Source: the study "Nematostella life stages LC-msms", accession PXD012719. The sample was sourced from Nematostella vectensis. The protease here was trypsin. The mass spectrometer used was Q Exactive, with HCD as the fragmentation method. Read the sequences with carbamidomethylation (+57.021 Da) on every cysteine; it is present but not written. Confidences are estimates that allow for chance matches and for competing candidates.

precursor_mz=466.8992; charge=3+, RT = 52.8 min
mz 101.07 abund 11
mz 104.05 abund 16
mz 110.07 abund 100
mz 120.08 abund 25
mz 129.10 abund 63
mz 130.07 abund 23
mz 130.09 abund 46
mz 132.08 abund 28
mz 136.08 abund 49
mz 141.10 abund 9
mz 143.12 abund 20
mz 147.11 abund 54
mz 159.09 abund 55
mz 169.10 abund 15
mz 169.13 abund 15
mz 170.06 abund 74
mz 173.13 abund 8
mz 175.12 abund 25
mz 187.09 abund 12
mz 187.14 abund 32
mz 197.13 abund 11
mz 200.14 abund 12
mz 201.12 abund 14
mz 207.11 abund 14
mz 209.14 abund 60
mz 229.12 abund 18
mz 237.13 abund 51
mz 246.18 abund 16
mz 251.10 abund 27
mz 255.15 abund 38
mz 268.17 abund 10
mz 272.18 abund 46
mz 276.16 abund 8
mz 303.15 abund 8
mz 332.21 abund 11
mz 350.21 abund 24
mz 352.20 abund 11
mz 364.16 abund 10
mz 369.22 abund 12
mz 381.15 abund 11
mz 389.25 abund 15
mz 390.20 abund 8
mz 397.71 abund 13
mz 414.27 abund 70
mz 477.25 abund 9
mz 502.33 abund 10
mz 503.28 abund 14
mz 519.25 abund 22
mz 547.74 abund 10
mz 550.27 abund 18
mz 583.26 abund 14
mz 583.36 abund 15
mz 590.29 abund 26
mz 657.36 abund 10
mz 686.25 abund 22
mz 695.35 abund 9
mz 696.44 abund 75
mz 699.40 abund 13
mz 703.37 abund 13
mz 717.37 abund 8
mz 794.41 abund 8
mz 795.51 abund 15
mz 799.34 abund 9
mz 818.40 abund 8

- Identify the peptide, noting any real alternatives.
  WISSMHQDPAVK (99%)

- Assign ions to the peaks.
  y(1) 147.11
y(2) 246.18
y(4) 414.27
y(6) 657.36
y(7) 794.41
y(7)²⁺ 397.71
y(10)²⁺ 550.27
y(1)-H2O 129.10
y(1)-NH3 130.09
a(2) 272.18
int PAV 268.17
int HQD 381.15
Imm-Q 101.07
Imm-M 104.05
Imm-H 110.07
Imm-W 159.09